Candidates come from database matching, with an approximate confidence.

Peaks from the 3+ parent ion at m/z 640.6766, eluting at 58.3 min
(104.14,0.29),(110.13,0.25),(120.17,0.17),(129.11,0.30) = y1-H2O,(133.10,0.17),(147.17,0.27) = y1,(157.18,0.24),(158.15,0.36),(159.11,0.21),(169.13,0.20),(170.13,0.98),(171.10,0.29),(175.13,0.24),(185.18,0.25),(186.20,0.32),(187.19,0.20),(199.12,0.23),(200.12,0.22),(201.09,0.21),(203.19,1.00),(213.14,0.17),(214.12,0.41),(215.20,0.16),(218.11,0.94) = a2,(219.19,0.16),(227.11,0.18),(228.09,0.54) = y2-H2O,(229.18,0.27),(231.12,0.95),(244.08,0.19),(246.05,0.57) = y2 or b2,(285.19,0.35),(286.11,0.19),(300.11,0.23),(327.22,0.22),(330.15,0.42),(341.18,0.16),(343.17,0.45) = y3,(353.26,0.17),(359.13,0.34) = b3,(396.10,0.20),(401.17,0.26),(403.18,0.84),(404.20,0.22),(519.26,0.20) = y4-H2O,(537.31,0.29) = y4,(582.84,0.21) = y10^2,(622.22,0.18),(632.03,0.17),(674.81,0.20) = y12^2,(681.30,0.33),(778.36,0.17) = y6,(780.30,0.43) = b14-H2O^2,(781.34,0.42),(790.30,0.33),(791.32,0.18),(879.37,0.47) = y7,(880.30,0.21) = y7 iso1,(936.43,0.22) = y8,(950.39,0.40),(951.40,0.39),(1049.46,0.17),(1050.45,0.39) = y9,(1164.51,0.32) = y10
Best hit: NMINVALNNGTLQH(+57.02)PVK
Match confidence: 0.30
Not ruled out: NMINVALNNGTLQHPVK(+57.02), 0.30; NMINVALNNGTLQH(+57.02)VPK, 0.05
Neutral mass: 1919.008 Da

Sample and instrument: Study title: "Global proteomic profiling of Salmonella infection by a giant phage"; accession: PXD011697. The biological material was derived from Salmonella phage SPN3US. Experimental condition: material: cells; medium: M9CA medium with glucose. Enzyme: trypsin. Mass spectrometer used: Orbitrap Fusion Lumos. The fragment scans are low resolution (about ±0.5 m/z).